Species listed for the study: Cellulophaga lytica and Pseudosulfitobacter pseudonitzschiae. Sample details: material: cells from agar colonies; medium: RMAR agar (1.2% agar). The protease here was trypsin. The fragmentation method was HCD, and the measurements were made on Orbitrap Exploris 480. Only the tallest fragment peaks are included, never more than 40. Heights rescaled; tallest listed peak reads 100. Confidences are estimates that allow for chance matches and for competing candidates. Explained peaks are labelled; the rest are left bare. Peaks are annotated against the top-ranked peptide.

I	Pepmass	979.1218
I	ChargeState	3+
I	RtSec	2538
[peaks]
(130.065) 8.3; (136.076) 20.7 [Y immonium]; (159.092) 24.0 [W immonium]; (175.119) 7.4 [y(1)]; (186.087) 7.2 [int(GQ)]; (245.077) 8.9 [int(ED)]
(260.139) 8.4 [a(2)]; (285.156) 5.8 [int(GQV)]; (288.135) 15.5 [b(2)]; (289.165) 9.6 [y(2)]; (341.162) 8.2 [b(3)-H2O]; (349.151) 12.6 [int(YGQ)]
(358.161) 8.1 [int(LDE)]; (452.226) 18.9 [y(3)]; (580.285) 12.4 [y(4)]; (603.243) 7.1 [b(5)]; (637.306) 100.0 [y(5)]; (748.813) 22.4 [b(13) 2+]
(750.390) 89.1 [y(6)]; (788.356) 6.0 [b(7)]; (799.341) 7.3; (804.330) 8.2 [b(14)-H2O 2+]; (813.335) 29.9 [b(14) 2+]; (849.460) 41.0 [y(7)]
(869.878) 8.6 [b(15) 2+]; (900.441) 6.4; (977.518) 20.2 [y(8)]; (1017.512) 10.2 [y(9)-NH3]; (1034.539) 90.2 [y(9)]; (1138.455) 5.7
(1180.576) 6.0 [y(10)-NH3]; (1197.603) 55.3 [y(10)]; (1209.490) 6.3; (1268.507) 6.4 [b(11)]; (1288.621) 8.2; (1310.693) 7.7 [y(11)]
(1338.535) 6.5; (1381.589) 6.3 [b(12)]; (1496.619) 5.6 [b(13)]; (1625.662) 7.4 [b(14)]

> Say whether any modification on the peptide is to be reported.
No, nothing to report.

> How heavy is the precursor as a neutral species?
2934.344 Da, calculated as (m/z − 1.00728) × 3.

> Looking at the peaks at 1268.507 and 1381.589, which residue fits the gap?
The distance between the peaks is 113.082, which fits the residue mass of leucine or isoleucine (L/I), 113.084.

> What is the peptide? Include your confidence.
WTAEDGKSYDDLDELYGQVLGQYNR
Certainty: 99%
Alternative assignments: -

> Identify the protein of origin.
Zinc-dependent metalloprotease (Celly_0681, F0RBB3, Cellulophaga lytica), residues 594 to 618.

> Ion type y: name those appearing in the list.
y1, y2, y3, y4, y5, y6, y7, y8, y9, y10 and y11.

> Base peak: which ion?
m/z 637.306 is labelled y(5), which refers to the last 5 residues (GQYNR), charge 1+.